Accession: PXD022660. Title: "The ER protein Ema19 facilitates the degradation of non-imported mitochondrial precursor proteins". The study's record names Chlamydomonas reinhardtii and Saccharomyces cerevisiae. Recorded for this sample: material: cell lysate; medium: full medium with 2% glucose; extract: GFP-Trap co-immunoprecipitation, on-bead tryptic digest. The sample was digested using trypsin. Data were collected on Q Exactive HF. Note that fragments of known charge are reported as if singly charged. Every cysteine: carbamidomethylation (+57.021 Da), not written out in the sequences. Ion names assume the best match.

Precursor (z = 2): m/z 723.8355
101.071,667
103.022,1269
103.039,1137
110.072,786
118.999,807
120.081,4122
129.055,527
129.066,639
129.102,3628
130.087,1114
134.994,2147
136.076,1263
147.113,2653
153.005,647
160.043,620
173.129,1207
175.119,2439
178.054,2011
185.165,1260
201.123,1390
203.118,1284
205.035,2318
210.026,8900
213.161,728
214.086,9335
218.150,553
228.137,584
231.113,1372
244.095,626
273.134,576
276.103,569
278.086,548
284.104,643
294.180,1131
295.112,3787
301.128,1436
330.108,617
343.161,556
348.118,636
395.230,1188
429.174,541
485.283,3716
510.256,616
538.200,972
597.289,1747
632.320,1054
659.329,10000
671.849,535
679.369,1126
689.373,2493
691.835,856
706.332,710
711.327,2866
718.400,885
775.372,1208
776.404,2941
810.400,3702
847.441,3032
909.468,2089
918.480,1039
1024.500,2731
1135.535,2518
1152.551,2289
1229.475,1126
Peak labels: 101.07 = Imm-Q; 120.08 = Imm-F; 129.10 = y1-H2O; 130.09 = y1-NH3; 147.11 = y1; 231.11 = b2-CH4SO; 294.18 = y2; 295.11 = b2; 343.16 = internal QDV; 395.23 = y3; 510.26 = y4; 538.20 = b4; 597.29 = y5; 691.84 = prec-CH4SO(2+); 711.33 = y6; 810.40 = y7; 909.47 = y8; 1024.50 = y9; 1135.54 = y10-NH3; 1152.55 = y10
Top hit: FM[Oxidation]QDVVNSDTFK, firm, 99%
Calculated monoisotopic mass: 1445.6497 Da
Explained intensity: 34%
Bonds covered: 10 of 11
Taxon: Saccharomyces cerevisiae
Neutral mass: 1445.656 Da